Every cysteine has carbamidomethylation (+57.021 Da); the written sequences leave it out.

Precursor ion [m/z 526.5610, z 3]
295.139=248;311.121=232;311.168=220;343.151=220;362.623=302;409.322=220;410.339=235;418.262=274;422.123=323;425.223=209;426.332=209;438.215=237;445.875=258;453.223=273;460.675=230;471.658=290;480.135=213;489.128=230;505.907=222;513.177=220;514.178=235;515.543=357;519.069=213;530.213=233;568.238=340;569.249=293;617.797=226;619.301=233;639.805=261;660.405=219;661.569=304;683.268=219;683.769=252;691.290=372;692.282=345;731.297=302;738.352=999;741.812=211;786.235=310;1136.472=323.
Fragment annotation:
453.223	y3 +FMR
738.352	y6 +GID
691.290	y11++
311.168	b3 +VPN
731.297	y12-NH3++
Putative peptide: VPNMTCHGIDFMR (70%)

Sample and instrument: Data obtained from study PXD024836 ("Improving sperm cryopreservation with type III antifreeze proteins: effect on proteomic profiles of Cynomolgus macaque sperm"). Conditions of this sample: organism: Macaca fascicularis; material: sperm. Enzyme used for proteolysis: trypsin. Spectrometer: timsTOF Pro.